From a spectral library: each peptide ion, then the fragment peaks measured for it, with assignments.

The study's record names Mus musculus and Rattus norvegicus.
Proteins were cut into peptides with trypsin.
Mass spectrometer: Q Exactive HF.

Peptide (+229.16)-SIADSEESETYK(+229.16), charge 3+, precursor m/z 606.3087
110.071 18
120.080 35
136.075 20 imm Y
138.091 3
158.092 3
167.055 11
167.081 3
171.076 5
173.149 3
175.118 20
176.159 4
181.060 3
183.112 8
186.152 3
188.159 12
189.086 3 int SE-CO
199.070 16 int SE-H2O
201.122 12
213.086 4
217.081 14 int SE
225.041 12
230.169 100 whole tag
230.180 3
239.093 19
241.081 3
274.185 3
287.190 4
289.206 10 a1
299.059 3
300.117 3
315.258 3
317.200 29 b1
376.274 79 y1
393.232 3
402.289 9 a2
407.709 3
412.273 4 b2-H2O
430.283 22 b2
447.344 4
463.305 3
501.321 17 b3
513.814 3
529.344 4
539.337 59 y2
574.842 12
584.890 3
590.842 4
591.093 12
592.347 4
600.382 3
616.347 55 b4
640.382 30 y3
685.367 15 b5-H2O
703.379 28 b5
769.426 3 y4
804.428 12 a6
831.447 9
832.420 27 b6
835.444 4
856.454 11 y5
860.466 3
919.525 3
961.464 15 b7
1030.480 9 b8-H2O
Confidence: very strong

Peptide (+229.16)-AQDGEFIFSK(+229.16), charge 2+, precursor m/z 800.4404
110.071 5
110.531 2
120.080 14 imm F
123.546 3
136.075 3
141.065 3
169.133 4
175.118 4
176.158 5
181.334 3
186.151 4
187.070 5 int GE
188.158 8
230.159 5
230.169 100 whole tag
242.173 8
251.164 4
273.210 9 a1
301.204 17 b1
376.272 19 y1
429.263 8 b2
463.304 16 y2
544.289 31 b3
601.311 5 b4
610.371 18 y3
652.010 5
702.356 7 a5
730.349 8 b5
757.760 5
768.972 6
778.759 6
877.409 10 b6
990.504 16 b7
1056.578 24 y7
1441.731 7
1442.739 16
1445.763 6
Confidence: very strong

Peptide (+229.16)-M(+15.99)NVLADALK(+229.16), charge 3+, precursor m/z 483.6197
110.071 6
120.080 21
136.075 22
157.132 11
158.091 4
158.116 6
159.075 5
175.118 22
188.158 5
223.616 5
230.168 91 whole tag
231.096 66
241.150 18
247.195 5
248.179 4
273.149 18
273.210 15
281.663 25
285.210 10
295.659 22
301.205 33
312.153 5
313.205 19
330.719 29
343.251 6
376.273 100 y1
377.203 19 b1
388.231 14
390.252 12
393.230 7
399.252 7
418.247 32
420.278 15
427.247 36 b2-CH4SO
444.775 7
448.272 33
489.242 6
489.356 42 y2
491.246 44 b2
498.321 26
503.336 16
526.315 16 b3-CH4SO
531.331 24
551.839 5
552.342 6
560.392 21 y3
561.359 25
562.317 7 a3
574.373 4
590.313 39 b3
600.348 7
602.365 33
609.354 21
630.376 5
639.399 13 b4-CH4SO
648.389 15
675.421 19 y4
703.396 17 b4
707.425 6
717.409 15
735.421 21
746.457 20 y5
825.461 6 b6-CH4SO
889.460 6 b6
Confidence: very strong

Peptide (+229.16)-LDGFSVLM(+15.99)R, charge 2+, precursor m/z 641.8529
116.070 1
120.080 6 imm F
136.075 2
158.092 4 y1-NH3
159.112 1
175.118 10 y1
183.148 2
186.152 2
188.159 3
199.106 3
205.096 2
211.143 2
227.101 5
230.169 23 whole tag
241.128 3
274.117 1
288.201 7
301.206 3
315.257 5 a1
317.064 3
343.252 4 b1
358.226 4
376.274 3
393.231 2
458.279 8 b2
476.765 1
515.300 3 b3
518.347 2
526.350 5
554.348 7
574.815 3
597.388 2
609.350 4
609.852 100 precursor-CH4SO++
625.383 11
634.375 7 a4
662.368 4 b4
721.403 3 a5
724.449 4
731.389 2 b5-H2O
749.401 4 b5
761.427 5 y7-CH4SO
764.418 1
795.489 4
820.474 3 a6
825.423 2 y7
841.568 3
848.468 4 b6
876.447 2 y8-CH4SO
961.553 2 b7
994.538 4
1061.573 4
1063.586 3
Confidence: very strong

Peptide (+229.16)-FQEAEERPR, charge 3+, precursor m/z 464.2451
112.086 15 imm R-NH3
115.086 12
120.080 60 imm F
140.081 4
158.091 6 y1-NH3
162.090 4
165.101 4
173.091 3 int EA-CO
173.148 4
175.118 38 y1
175.124 3
176.159 3
188.158 12
195.075 4
201.086 10 int EA
212.138 8
213.085 3
214.638 12 y3++
230.169 100 whole tag
240.096 4
241.080 10
247.195 10
254.159 9 y2-H2O
255.143 21 y2-NH3
269.122 7
272.170 34 y2
273.210 4
279.160 41 y4++
280.217 8
286.149 4 int ER
319.170 4
349.241 24 a1
358.736 3
376.273 9
377.236 34 b1
379.199 22 y6++
394.262 26
411.243 7 y3-NH3
442.278 41
447.532 38
447.784 31
458.269 4
477.297 8 a2
490.731 4
500.336 8
505.294 28 b2
540.286 17 y4-NH3
544.000 4
544.332 8
545.002 10
560.282 4 b7++
584.854 3
585.353 4
606.342 10 a3
616.392 6
616.798 8
616.888 11
617.304 21 b3-NH3
634.336 39 b3
669.328 11 y5-NH3
705.372 12 b4
740.358 4 y6-NH3
806.419 4 a5
834.414 20 b5
Confidence: very strong